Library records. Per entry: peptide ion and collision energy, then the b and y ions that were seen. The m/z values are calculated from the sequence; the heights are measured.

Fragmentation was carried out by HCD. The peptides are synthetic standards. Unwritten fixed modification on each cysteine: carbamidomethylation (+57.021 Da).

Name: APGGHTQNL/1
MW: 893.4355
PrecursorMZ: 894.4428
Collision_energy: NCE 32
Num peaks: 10
246.145 130 y2
420.199 999 b5
475.251 110 y4
521.247 689 b6
612.310 270 y5
649.305 539 b7
669.331 210 y6
726.353 390 y7
763.348 509 b8
823.406 659 y8

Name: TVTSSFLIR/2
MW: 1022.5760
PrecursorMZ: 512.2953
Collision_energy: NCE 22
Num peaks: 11
175.119 20 y1
201.123 559 b2
288.203 20 y2
302.171 70 b3
401.287 20 y3
412.237 90 y7^2
461.771 10 y8^2
548.355 40 y4
635.388 70 y5
722.420 140 y6
823.467 999 y7

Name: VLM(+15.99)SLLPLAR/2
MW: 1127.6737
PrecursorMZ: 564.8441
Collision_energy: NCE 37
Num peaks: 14
175.119 180 y1
213.160 280 b2
246.156 40 y2
285.192 10 y5^2
359.240 30 y3
360.195 90 b3
447.227 30 b4
456.293 999 y4
458.768 10 y8^2
560.311 10 b5
569.377 599 y5
682.461 290 y6
769.493 939 y7
916.528 180 y8

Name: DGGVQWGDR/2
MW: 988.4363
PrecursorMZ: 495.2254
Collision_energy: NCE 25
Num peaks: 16
173.056 70 b2
175.119 60 y1
230.077 480 b3
290.146 30 y2
329.146 290 b4
331.156 100 y5^2
347.167 360 y3
380.690 50 y6^2
409.201 20 y7^2
437.712 20 y8^2
457.204 80 b5
533.247 639 y4
643.283 100 b6
661.305 999 y5
760.374 90 y6
817.395 70 y7

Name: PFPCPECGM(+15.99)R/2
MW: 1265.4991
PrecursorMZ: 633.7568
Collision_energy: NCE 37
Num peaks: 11
175.119 130 y1
245.128 326 b2
379.176 65 y3
383.155 239 y6^2
463.170 174 y7^2
511.696 130 y8^2
539.206 152 y4
668.249 87 y5
765.302 999 y6
925.332 174 y7
1022.385 261 y8

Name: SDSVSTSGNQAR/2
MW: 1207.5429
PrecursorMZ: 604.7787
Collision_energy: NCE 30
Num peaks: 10
175.119 40 y1
203.066 120 b2
290.098 290 b3
389.167 40 b4
545.279 180 y5
632.311 310 y6
733.359 330 y7
820.391 999 y8
919.459 90 y9
1006.491 30 y10

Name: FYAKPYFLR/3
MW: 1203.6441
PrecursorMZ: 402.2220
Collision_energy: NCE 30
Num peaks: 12
175.119 80 y1
288.203 40 y2
311.139 20 b2
348.197 140 y5^2
412.245 80 y6^2
435.271 90 y3
447.763 20 y7^2
529.295 50 y8^2
598.335 100 y4
695.388 999 y5
823.482 60 y6
894.520 20 y7

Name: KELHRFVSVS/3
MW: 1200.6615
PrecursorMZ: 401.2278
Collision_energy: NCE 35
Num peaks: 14
106.050 999 y1
205.118 44 y2
258.145 44 b2
332.698 55 b5^2
371.229 33 b3
406.232 122 b6^2
455.767 322 b7^2
472.769 11 y8^2
499.283 588 b8^2
508.288 33 b4
537.291 22 y9^2
548.817 55 b9^2
664.389 33 b5
997.558 22 b8

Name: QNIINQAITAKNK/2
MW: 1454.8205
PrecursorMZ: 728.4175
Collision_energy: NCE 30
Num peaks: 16
147.113 60 y1
243.109 869 b2
261.156 340 y2
356.193 629 b3
389.251 260 y3
460.288 220 y4
494.283 140 y9^2
550.825 110 y10^2
561.336 639 y5
664.388 240 y12^2
674.420 310 y6
745.457 390 y7
873.515 280 y8
987.558 999 y9
1100.642 719 y10
1213.726 200 y11

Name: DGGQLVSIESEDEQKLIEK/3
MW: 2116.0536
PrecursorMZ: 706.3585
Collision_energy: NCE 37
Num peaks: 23
147.113 490 y1
173.056 999 b2
230.077 779 b3
276.155 579 y2
358.136 959 b4
389.239 360 y3
471.220 340 b5
501.777 70 y8^2
502.324 410 y4
609.814 310 y10^2
630.419 280 y5
674.336 260 y11^2
730.878 130 y12^2
758.477 170 y6
774.394 350 y13^2
823.928 80 y14^2
887.520 210 y7
944.499 100 y16^2
1002.547 300 y8
1131.589 210 y9
1218.621 539 y10
1347.664 350 y11
1547.780 110 y13

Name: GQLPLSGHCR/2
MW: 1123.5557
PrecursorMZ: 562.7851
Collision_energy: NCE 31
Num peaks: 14
175.119 20 y1
186.087 589 b2
299.171 90 b3
308.635 10 y5^2
335.150 20 y2
365.177 20 y6^2
413.703 589 y7^2
470.245 150 y8^2
472.209 10 y3
529.230 70 y4
616.262 240 y5
729.346 120 y6
826.399 999 y7
939.483 110 y8

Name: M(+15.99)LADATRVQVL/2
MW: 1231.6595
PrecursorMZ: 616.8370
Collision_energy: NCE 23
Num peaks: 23
132.102 60 y1
231.170 340 y2
261.127 719 b2
332.164 430 b3
359.229 90 y3
388.192 20 b7^2
437.726 30 b8^2
447.191 140 b4
458.297 40 y4
501.755 999 b9^2
518.228 80 b5
551.290 989 b10^2
614.398 90 y5
619.276 30 b6
715.446 160 y6
775.377 80 b7
786.483 150 y7
874.445 130 b8
901.510 440 y8
972.547 569 y9
1002.504 250 b9
1085.631 30 y10
1101.572 20 b10

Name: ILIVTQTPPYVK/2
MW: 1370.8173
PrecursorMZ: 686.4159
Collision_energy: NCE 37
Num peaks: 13
147.113 60 y1
227.175 849 b2
246.181 50 y2
340.259 130 b3
409.245 30 y3
506.297 150 y4
603.350 999 y5
668.434 20 b6
704.398 170 y6
832.456 30 y7
933.504 160 y8
1032.572 100 y9
1145.656 50 y10

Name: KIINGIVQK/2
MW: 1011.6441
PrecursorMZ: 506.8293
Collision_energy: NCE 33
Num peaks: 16
147.113 363 y1
242.186 145 b2
244.166 73 y4^2
275.171 309 y2
355.270 109 b3
374.240 382 y3
469.313 55 b4
487.324 36 y4
526.335 109 b5
544.345 218 y5
639.419 254 b6
658.388 472 y6
738.487 236 b7
771.472 999 y7
866.546 55 b8
884.556 382 y8